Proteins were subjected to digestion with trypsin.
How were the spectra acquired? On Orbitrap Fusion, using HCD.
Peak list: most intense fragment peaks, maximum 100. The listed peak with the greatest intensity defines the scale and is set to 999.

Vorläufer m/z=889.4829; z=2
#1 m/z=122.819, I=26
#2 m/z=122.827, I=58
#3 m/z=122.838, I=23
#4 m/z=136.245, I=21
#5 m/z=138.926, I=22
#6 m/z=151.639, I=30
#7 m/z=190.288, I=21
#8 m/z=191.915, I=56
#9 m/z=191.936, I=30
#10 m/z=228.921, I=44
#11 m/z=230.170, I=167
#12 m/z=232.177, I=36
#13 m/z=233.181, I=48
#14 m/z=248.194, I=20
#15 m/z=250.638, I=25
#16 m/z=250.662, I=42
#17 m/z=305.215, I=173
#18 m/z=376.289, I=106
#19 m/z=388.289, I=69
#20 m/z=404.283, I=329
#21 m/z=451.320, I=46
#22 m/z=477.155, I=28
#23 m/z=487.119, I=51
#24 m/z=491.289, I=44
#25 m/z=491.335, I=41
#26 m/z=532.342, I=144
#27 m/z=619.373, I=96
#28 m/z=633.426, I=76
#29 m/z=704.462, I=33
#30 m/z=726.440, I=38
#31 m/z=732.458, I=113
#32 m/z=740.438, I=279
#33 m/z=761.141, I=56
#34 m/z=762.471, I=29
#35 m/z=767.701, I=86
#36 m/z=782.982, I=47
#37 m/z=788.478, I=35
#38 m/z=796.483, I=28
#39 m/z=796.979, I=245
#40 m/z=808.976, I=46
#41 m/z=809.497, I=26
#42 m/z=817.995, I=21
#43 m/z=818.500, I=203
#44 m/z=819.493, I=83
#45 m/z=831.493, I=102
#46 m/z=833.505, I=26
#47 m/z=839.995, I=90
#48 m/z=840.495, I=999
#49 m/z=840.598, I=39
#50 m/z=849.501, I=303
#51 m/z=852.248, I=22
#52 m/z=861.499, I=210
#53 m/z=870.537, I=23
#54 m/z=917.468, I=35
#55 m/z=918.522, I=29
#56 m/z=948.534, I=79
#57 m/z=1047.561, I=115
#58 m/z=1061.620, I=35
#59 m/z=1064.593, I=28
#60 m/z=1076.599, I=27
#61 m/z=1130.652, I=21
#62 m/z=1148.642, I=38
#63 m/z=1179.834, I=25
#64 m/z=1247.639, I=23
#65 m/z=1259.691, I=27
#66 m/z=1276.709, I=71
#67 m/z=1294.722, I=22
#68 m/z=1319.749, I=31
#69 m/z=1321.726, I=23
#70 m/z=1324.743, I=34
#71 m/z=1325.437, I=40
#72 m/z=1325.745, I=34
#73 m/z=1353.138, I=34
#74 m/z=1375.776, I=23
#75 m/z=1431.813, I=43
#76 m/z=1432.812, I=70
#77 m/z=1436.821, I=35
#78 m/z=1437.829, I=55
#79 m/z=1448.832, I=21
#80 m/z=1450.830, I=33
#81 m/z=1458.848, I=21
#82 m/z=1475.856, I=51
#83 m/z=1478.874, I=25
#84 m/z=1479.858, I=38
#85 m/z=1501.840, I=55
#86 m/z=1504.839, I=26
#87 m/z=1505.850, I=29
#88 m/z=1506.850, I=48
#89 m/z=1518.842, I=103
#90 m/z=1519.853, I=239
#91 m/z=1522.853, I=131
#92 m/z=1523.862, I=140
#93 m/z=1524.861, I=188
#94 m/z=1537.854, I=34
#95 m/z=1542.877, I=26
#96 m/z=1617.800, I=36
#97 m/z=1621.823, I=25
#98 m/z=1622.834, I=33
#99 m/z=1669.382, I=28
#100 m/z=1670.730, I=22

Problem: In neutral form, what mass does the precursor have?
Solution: Neutral mass = 2 × (m/z − 1.00728) = 1776.951 Da.

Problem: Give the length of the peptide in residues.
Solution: 10 residues in total.

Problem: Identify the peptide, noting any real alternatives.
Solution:
* [TMTpro]-VQSLEGEK[TMTpro]LS[Phospho] - high

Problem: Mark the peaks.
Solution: cleaved tag (305.215), a1 (376.289), b1 (404.283), b2 (532.342), b3 (619.373), y3-H3PO4 (633.426), a4 (704.462), b4 (732.458), b8++ (740.438), y4-H3PO4 (762.471), b9++ (796.979), y5-H3PO4 (819.493), a5 (833.505), precursor-H3PO4++ (840.495), b5 (861.499), y5 (917.468), b6 (918.522), y6-H3PO4 (948.534), b7 (1047.561), y7-H3PO4 (1061.620), y8-H3PO4 (1148.642), y9-H3PO4 (1276.709), b8 (1479.858)